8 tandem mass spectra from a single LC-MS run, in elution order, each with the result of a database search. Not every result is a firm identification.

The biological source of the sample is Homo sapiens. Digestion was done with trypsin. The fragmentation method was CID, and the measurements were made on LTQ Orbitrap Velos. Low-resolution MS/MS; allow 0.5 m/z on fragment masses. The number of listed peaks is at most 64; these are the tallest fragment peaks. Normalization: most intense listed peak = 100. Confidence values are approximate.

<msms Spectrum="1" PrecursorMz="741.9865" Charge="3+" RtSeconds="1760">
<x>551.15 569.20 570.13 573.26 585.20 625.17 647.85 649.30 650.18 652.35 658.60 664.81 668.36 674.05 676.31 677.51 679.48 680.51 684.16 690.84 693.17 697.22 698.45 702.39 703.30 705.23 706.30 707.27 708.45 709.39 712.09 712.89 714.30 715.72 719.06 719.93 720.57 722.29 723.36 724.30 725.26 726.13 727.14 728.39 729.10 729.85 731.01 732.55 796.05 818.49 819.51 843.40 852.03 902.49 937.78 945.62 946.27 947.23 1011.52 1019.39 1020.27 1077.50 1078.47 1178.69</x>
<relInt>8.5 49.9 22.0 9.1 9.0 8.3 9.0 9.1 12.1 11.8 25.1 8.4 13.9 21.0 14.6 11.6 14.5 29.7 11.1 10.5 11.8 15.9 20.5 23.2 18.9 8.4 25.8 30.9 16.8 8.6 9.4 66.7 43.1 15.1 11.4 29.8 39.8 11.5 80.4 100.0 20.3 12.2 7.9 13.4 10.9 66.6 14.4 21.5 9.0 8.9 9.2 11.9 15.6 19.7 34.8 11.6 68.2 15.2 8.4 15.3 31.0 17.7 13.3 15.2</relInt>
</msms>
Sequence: SPM[Oxidation]STNSSVHTGSDVEQDAEK isolated at M+2 [90%]; or SP[Oxidation]MSTNSSVHTGSDVEQDAEK isolated at M+2 [5%]
Same sequence; the site is what is uncertain.
Mods: oxidation on M3
Theoretical neutral mass: 2220.9441 Da
Cleavages seen: 8 of 20
From protein: MYND-type zinc finger-containing chromatin reader ZMYND8 (ZMYND8, Q9ULU4)
Fragment annotation, taking the likeliest candidate: 573.26 -> b11++ or y5-NH3, 658.60 -> y12++, 818.49 -> y7, 852.03 -> y16++, 902.49 -> y17++, 946.27 -> y18++, 1019.39 -> y19++, 1020.27 -> y9, 1077.50 -> y10, 1078.47 -> y10 13C

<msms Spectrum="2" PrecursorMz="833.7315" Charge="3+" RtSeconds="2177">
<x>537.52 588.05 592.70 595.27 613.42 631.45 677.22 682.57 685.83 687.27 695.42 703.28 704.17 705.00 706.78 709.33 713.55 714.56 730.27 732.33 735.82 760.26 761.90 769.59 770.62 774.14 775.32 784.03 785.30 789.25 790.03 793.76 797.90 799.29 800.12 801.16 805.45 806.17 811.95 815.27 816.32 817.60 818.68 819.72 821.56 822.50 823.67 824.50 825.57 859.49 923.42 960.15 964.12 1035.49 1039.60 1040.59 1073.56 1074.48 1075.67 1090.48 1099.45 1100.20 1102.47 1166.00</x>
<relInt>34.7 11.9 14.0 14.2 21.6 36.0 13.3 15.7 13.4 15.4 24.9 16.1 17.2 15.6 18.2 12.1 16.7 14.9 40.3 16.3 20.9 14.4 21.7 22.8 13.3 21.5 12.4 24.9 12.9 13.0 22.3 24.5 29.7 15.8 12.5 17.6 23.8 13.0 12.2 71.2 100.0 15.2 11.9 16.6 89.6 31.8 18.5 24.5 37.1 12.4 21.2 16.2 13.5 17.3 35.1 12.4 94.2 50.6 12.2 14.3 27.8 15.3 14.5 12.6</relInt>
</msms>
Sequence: APKPPTDGSTSPTSTPSEDQEALGK isolated at M+1 [90%]
Mods: none
Theoretical neutral mass: 2497.1820 Da
Cleavages seen: 8 of 24
From protein: Lysine-specific demethylase 2B (KDM2B, Q8NHM5)
Fragment annotation: 537.52 -> y10++, 631.45 -> y12++, 713.55 -> b15++, 730.27 -> y14++, 760.26 -> y7, 761.90 -> b16++, 774.14 -> y15++, 805.45 -> b17++, 824.50 -> y16++, 1039.60 -> b11, 1040.59 -> b11 13C, 1073.56 -> y10, 1074.48 -> y10 13C

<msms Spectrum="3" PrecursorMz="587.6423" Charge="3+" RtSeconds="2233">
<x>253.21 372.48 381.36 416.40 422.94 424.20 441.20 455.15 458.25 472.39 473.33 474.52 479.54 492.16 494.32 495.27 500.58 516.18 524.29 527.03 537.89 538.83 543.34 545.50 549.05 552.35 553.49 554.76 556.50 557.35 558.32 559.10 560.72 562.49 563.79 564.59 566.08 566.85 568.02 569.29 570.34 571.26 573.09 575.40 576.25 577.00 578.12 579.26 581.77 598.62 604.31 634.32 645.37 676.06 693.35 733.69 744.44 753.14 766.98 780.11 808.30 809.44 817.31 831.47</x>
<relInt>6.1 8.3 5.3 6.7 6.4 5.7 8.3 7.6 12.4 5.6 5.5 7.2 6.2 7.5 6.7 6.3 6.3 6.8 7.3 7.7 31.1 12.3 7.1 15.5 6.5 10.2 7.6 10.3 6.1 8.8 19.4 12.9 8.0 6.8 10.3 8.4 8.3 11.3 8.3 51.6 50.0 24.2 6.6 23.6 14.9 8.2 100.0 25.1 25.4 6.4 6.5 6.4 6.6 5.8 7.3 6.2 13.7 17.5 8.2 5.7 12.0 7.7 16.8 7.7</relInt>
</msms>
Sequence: KQSTISPSTSYSLKPH [99%]
Mods: none
Theoretical neutral mass: 1759.9105 Da
Precursor error: -3.1 ppm
Cleavages seen: 9 of 15
From protein: MAX gene-associated protein (MGA, Q8IWI9)
Fragment annotation: 253.21 -> y2, 381.36 -> y3, 494.32 -> y4, 558.32 -> b5, 634.32 -> b12++, 645.37 -> b6, 744.44 -> y6, 753.14 -> y14++, 817.31 -> y15++, 831.47 -> y7

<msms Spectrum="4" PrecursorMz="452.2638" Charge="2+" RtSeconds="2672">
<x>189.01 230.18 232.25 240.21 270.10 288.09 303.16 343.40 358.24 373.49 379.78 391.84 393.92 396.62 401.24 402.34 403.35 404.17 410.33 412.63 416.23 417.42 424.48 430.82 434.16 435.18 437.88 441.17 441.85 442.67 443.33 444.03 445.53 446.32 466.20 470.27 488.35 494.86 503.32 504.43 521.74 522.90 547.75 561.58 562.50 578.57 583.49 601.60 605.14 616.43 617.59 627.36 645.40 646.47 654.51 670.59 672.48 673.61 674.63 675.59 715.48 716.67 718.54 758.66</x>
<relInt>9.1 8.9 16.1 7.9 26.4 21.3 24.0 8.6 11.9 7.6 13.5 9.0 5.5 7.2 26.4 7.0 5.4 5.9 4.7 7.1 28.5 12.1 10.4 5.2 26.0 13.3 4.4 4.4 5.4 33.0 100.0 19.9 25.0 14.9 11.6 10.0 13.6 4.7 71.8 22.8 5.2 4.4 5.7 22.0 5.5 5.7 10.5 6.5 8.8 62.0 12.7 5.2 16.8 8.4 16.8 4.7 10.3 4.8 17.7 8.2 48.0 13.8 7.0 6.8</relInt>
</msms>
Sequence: STVISIAGR [99%]
Mods: none
Theoretical neutral mass: 902.5185 Da
Precursor error: -6.1 ppm
Cleavages seen: 6 of 8
From protein: Antithrombin-III (SERPINC1, P41361)
Fragment annotation: 189.01 -> b2, 232.25 -> y2, 270.10 -> b3-H2O, 288.09 -> b3, 303.16 -> y3, 358.24 -> y7++, 401.24 -> b4, 402.34 -> b4 13C, 416.23 -> y4, 443.33 -> precursor-H2O++, 470.27 -> b5-H2O, 488.35 -> b5, 503.32 -> y5, 504.43 -> y5 13C, 616.43 -> y6, 617.59 -> y6 13C, 672.48 -> b7, 673.61 -> b7 13C, 715.48 -> y7, 716.67 -> y7 13C

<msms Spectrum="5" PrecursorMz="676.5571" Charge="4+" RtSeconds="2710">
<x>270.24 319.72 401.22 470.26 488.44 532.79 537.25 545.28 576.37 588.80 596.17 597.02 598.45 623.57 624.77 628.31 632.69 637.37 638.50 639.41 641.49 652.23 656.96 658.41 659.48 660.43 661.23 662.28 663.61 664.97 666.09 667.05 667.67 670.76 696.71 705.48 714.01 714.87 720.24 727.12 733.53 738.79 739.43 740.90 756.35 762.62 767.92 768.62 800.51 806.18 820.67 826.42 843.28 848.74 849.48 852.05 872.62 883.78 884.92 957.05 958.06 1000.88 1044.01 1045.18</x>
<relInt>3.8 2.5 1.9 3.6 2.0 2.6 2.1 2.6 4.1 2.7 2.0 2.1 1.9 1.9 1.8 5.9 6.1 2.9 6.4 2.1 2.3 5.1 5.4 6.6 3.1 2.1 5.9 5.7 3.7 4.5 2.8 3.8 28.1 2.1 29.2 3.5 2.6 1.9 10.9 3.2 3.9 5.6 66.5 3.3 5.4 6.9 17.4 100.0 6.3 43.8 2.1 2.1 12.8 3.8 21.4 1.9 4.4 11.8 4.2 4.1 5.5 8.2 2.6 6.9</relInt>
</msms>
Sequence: GTELSGASSFDDTNEKFYDSHPVAK isolated at M+1 [75%]; or GTELSGASSFDDTN[Deamidated]EKFYDSHPVAK [25%]
The 1 Da shift has two readings: isotope or deamidation.
From protein: Zinc finger BED domain-containing protein 4 (ZBED4, O75132)
Fragment annotation, taking the likeliest candidate: 401.22 -> b4, 470.26 -> b5-H2O, 545.28 -> b6, 667.67 -> y17+++, 696.71 -> y18+++, 720.24 -> y19+++, 739.43 -> y20+++, 768.62 -> y13++, 806.18 -> y22+++, 883.78 -> y15++, 957.05 -> y16++, 1000.88 -> y17++, 1044.01 -> y18++

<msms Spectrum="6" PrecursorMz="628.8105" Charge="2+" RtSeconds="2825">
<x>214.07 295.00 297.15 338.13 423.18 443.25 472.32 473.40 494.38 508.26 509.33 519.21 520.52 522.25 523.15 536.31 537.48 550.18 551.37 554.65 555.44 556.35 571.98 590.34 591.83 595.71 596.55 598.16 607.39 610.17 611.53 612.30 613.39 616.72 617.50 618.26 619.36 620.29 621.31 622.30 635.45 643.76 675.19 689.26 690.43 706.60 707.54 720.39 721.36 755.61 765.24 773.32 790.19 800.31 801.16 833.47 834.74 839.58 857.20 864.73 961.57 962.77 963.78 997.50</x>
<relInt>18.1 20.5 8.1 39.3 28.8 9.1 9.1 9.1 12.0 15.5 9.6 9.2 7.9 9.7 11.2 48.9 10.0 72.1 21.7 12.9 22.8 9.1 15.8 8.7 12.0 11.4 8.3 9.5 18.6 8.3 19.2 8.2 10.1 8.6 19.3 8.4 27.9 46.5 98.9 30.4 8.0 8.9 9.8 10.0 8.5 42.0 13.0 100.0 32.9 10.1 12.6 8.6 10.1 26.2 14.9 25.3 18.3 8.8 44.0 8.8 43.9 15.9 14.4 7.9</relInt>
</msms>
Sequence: FM[Oxidation]QIVAPDYR isolated at M+1 [99%]
Mods: oxidation on M2
Theoretical neutral mass: 1254.6067 Da
Cleavages seen: 6 of 9
From protein: Zinc finger BED domain-containing protein 6 (ZBED6, P86452)
Fragment annotation: 295.00 -> b2, 338.13 -> y2, 423.18 -> b3, 508.26 -> a4, 519.21 -> b4-NH3, 536.31 -> b4, 537.48 -> b4 13C, 550.18 -> y4, 551.37 -> y4 13C, 619.36 -> precursor-H2O++, 620.29 -> precursor-NH3++, 621.31 -> y5, 622.30 -> y5 13C, 635.45 -> b5, 720.39 -> y6, 721.36 -> y6 13C, 833.47 -> y7, 961.57 -> y8, 962.77 -> y8 13C

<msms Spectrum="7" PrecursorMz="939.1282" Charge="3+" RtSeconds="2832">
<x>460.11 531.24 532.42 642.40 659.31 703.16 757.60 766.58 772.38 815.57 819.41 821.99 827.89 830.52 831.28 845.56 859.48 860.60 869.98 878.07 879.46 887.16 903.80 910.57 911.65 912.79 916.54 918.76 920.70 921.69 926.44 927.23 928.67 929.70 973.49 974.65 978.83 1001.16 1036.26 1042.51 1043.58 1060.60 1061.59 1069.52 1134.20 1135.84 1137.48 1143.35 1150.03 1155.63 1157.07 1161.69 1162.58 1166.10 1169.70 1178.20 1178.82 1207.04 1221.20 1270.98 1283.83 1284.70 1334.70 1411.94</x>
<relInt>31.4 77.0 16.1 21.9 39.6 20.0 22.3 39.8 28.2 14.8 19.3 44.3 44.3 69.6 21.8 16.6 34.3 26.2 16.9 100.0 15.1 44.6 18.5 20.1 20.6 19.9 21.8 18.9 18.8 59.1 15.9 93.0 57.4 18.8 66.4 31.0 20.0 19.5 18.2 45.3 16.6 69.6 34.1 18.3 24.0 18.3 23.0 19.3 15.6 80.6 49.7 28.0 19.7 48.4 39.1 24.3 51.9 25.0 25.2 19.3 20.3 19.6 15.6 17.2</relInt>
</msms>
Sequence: VSGLQGSDALNIQQN[Deamidated]QTSGGSLQAGQQK [45%]; or VSGLQGSDALNIQQNQ[Deamidated]TSGGSLQAGQQK [20%]; or VSGLQGSDALNIQQ[Deamidated]NQTSGGSLQAGQQK [10%]; or VSGLQGSDALNIQ[Deamidated]QNQTSGGSLQAGQQK [10%]
Same sequence; the site is what is uncertain.
From protein: Transcription factor Sp1 (SP1, P08047)
Fragment annotation, taking the likeliest candidate: 460.11 -> y4, 531.24 -> y5, 532.42 -> y5 13C, 642.40 -> y6-NH3 or b13++, 659.31 -> y6, 703.16 -> y14++, 772.38 -> y7, 827.89 -> b16++, 859.48 -> y8, 916.54 -> y9, 973.49 -> y10, 974.65 -> y10 13C, 978.83 -> b20++, 1001.16 -> y19++, 1042.51 -> b11, 1043.58 -> b11 13C, 1060.60 -> y11, 1061.59 -> y11 13C, 1134.20 -> b23-H2O++, 1137.48 -> y22++, 1143.35 -> b23++, 1155.63 -> b12, 1161.69 -> y12, 1162.58 -> y12 13C, 1166.10 -> y23++, 1169.70 -> b24-H2O++, 1178.82 -> b24++, 1207.04 -> b25++, 1221.20 -> y24-H2O++, 1270.98 -> b26++

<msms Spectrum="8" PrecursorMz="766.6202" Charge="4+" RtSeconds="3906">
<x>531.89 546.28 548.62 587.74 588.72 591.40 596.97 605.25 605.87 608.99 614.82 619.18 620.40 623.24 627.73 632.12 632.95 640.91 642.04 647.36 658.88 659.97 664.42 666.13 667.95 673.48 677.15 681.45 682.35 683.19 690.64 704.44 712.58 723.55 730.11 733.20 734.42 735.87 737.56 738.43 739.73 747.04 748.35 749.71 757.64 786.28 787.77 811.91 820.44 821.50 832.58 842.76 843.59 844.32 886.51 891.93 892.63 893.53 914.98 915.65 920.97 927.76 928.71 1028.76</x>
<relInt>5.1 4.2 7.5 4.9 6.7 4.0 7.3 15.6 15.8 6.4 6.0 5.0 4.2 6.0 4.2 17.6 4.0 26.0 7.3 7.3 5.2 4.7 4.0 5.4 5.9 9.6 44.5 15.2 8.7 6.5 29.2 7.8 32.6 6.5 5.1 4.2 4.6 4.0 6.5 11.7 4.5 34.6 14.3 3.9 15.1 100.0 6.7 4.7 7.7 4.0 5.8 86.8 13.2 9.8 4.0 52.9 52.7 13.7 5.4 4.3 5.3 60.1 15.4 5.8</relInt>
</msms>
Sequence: SSENKM[Oxidation]DSSNLAVIFAPNLLQTSEGHEK isolated at M+1 [70%]; or SSENKM[Oxidation]DSSNLAVIFAPN[Deamidated]LLQTSEGHEK [20%]; or none of these [10%]
The 1 Da shift has two readings: isotope or deamidation.
Fragment annotation, taking the likeliest candidate: 546.28 -> b5, 605.25 -> b11++, 640.91 -> b12++, 677.15 -> y12++, 690.64 -> b13++, 712.58 -> y13++, 747.04 -> b14++, 786.28 -> y14++, 842.76 -> y15++, 891.93 -> y16++, 927.76 -> y17++